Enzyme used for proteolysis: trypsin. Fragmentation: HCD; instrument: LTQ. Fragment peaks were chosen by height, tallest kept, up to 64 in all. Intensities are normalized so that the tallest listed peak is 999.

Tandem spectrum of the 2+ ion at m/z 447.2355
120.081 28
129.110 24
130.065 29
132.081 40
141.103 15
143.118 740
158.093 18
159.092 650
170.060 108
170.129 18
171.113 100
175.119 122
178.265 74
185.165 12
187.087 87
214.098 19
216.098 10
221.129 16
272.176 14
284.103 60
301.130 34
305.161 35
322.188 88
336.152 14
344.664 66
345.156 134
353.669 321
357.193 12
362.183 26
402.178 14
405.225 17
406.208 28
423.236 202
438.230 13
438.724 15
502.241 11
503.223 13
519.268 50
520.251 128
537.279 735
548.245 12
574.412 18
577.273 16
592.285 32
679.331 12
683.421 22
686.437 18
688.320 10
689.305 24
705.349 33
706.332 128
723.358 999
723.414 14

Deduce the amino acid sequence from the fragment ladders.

Precursor m/z 447.2355, charge 2+, neutral mass 892.456 Da.

y series, reading in from the C-terminus, initial value water plus a proton (19.018):
y1 175.119: +156.101 = R
y2 322.188: +147.069 = F
y3 423.236: +101.048 = T
y4 537.279: +114.043 = N
y5 723.358: +186.079 = W
Gap between the last y ion and the whole peptide (MH+): 170.11 = a gap that could be A + V, or G + L/I

Reading from the N-terminal end, the b series starts at a proton (1.007):
b2 171.113: +170.106 = a gap that could be A + V, or G + L/I
b3 357.193: +186.080 = W

From these steps alone: [170.106]WNTFR.

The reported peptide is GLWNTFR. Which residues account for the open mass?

GL accounts for the 170.106 gap (calc. 170.106).
The whole peptide comes to 892.456 Da, against 892.456 measured.

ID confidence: 0.99
Fragment assignments: 120.081 [F immonium], 143.118 [a2], 158.093 [y1-NH3], 159.092 [W immonium], 171.113 [b2], 175.119 [y1], 216.098 [NT internal], 301.130 [WN internal], 305.161 [y2-NH3], 322.188 [y2], 353.669 [y5-NH3++], 357.193 [b3], 362.183 [y5++], 402.178 [WNT internal], 405.225 [y3-H2O], 406.208 [y3-NH3], 423.236 [y3], 438.230 [prec-H2O++], 438.724 [prec-NH3++], 519.268 [y4-H2O], 520.251 [y4-NH3], 537.279 [y4], 705.349 [y5-H2O], 706.332 [y5-NH3], 723.358 [y5]